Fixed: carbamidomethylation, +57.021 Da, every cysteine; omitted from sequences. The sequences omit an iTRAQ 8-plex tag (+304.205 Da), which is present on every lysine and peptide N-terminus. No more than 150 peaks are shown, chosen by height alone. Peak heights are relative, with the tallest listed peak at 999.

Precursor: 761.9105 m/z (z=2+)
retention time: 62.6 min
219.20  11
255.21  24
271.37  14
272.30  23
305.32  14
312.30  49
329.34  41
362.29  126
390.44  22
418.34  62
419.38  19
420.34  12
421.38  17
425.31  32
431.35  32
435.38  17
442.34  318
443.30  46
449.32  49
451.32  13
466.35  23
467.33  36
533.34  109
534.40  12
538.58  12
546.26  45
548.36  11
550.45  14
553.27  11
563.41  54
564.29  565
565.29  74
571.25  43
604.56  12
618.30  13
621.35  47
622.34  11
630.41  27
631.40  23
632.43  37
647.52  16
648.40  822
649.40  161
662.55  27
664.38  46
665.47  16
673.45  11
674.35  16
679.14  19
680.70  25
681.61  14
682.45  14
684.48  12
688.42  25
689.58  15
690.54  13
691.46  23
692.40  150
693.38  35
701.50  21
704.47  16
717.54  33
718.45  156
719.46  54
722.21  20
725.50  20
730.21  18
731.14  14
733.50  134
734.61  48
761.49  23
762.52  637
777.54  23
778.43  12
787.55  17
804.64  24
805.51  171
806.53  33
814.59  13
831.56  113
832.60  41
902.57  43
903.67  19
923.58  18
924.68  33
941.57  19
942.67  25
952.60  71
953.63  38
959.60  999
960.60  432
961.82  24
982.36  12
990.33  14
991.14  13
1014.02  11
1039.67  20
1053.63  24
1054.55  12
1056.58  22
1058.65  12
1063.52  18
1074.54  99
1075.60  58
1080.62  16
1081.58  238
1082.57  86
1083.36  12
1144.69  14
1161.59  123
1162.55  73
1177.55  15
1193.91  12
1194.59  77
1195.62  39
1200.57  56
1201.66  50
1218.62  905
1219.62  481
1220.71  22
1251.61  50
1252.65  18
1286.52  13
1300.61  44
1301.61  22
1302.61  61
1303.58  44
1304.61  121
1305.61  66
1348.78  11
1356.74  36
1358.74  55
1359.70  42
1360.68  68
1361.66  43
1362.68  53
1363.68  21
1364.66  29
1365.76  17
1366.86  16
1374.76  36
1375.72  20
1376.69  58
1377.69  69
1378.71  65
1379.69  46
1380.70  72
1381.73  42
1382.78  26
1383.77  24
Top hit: GSDGAIFELGPR (0.99)
PTMs: only the fixed ones
Molecular formula: C60[13C]7H107N18[15N]O21
Calculated monoisotopic mass: 1521.8094 Da
Precursor error: -1.9 ppm
Protein: Amine oxidase (Ppox, D3ZVN7)
Location: 48-59
Measured neutral mass: 1521.806 Da
Stretches of unproven order: P11-R12
Fragment ions:
| m/z | ion |
|---|---|
| 255.21 | y2-NH3 |
| 272.30 | y2 |
| 312.30 | y3-NH3 |
| 329.34 | y3 |
| 362.29 | b1 |
| 425.31 | y4-NH3 |
| 431.35 | b2-H2O |
| 442.34 | y4 |
| 443.30 | y4 isotope |
| 449.32 | b2 |
| 546.26 | b3-H2O |
| 564.29 | b3 |
| 565.29 | b3 isotope |
| 621.35 | b4 |
| 622.34 | b4 isotope |
| 664.38 | a5 |
| 692.40 | b5 |
| 693.38 | b5 isotope |
| 701.50 | y6-NH3 |
| 718.45 | y6 |
| 719.46 | y6 isotope |
| 777.54 | a6 |
| 805.51 | b6 |
| 806.53 | b6 isotope |
| 831.56 | y7 |
| 832.60 | y7 isotope |
| 902.57 | y8 |
| 903.67 | y8 isotope |
| 952.60 | b7 |
| 953.63 | b7 isotope |
| 959.60 | y9 |
| 960.60 | y9 isotope |
| 1053.63 | a8 |
| 1056.58 | y10-H2O |
| 1074.54 | y10 |
| 1075.60 | y10 isotope |
| 1081.58 | b8 |
| 1082.57 | b8 isotope |
| 1161.59 | y11 |
| 1162.55 | y11 isotope |
| 1194.59 | b9 |
| 1195.62 | b9 isotope |
| 1251.61 | b10 |
| 1252.65 | b10 isotope |

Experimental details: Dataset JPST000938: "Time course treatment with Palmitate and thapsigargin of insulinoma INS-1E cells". Organism of origin: Rattus rattus. The enzyme used for digestion was trypsin. Acquisition: CID on LTQ Orbitrap Velos. Fragment masses are of low resolution, good to about 0.5 m/z.